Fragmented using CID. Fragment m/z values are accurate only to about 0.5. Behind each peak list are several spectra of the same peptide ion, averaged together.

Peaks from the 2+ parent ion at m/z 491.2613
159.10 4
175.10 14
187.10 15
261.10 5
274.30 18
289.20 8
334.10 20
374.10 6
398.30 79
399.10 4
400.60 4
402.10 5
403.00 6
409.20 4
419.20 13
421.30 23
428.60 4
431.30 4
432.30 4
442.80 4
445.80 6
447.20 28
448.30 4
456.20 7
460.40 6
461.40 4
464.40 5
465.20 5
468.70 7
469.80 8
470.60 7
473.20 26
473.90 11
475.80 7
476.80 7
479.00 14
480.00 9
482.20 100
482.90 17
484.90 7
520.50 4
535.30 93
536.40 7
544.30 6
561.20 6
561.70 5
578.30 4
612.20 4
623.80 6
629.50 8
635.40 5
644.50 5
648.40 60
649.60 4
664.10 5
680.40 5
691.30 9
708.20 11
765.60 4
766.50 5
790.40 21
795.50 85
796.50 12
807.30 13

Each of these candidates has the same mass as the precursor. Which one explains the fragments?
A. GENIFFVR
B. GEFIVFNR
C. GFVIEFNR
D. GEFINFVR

Answer: D

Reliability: 99%
What each peak is: 175.10: y1+; 274.30: y2+; 421.30: y3+; 535.30: y4+; 648.40: y5+; 795.50: y6+; 398.30: y6++; 187.10: b2+; 334.10: b3+; 447.20: b4+; 561.20: b5+; 708.20: b6+; 807.30: b7+; 544.30: b5-NH3+; 691.30: b6-NH3+; 790.40: b7-NH3+; 159.10: a2+; 419.20: a4+; 482.20: precursor-H2O++; 448.30: b4+ M+1; 536.40: y4+ M+1; 649.60: y5+ M+1; 796.50: y6+ M+1